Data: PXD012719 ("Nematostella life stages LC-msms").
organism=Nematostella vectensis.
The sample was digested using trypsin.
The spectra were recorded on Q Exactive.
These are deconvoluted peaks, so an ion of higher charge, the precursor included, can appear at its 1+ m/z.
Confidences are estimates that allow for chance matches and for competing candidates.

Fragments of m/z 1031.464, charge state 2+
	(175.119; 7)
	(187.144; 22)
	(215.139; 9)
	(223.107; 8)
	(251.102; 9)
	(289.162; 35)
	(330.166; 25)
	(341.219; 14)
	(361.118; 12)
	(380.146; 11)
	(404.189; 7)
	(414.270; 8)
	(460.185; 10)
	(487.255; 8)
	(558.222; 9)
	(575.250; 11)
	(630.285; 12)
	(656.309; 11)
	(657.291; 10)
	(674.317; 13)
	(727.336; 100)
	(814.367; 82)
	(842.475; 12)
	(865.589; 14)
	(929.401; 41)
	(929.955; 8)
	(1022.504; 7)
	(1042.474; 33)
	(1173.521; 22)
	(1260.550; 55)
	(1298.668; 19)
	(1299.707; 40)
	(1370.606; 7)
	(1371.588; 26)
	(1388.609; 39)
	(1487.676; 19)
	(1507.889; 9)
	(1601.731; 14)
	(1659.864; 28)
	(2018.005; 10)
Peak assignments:
175.119,y1
289.162,y2
404.189,y3
630.285,y5
727.336,y6
814.367,y7
929.401,y8
1042.474,y9
1173.521,y10
1260.550,y11
1388.609,y12
1487.676,y13
1601.731,y14
215.139,b2
330.166,b3
575.250,b5
674.317,b6
1370.606,y12-H2O
1371.588,y12-NH3
558.222,b5-NH3
656.309,b6-H2O
657.291,b6-NH3
187.144,a2
361.118,internal DMN
460.185,internal DMNV
Proposed peptide: TIDMNVQSMLDSPPEDNR
Confidence: confident, 99%
Next best: none close
Formula: C83H136N24O33S2; Calculated mass: 2060.9143 Da; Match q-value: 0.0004; Neutral mass: 2060.913 Da; Order not shown by the fragments: T1-I2, P14-E15